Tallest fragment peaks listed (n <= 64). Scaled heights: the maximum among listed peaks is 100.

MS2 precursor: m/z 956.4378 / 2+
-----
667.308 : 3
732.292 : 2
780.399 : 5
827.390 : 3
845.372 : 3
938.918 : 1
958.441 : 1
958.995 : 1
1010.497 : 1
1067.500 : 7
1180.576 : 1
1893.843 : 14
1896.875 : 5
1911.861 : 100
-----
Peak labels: [(667.31, "y5"), (780.40, "y6 +I"), (1010.50, "y8 +TE"), (1067.50, "y9 +G"), (1180.58, "y10 +L"), (732.29, "b6"), (845.37, "b7 +L"), (1911.86, "prec")]
Peptide: WNTDNTLGTEISW[+3.9949]ENK
Confidence: doubtful
Runners-up: none found

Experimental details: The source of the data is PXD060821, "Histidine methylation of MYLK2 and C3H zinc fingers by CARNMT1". Organisms in this study: Caenorhabditis elegans and Homo sapiens. The study characterises CARNMT1 as a protein histidine methyltransferase and identifies its cellular substrates. Extracts, subcellular fractions and GFP-Trap purified RNF113A-GFP from wild-type and CARNMT1 knockout HEK293-derived Flp-In T-REx cells were analysed by protein mass spectrometry to find histidine methylation present in wild type but missing in knockout cells. Sample details: strain: Flp-In T-REx 293 (HEK293-derived). Peptides were generated by digestion with trypsin. The spectra were recorded on timsTOF Pro.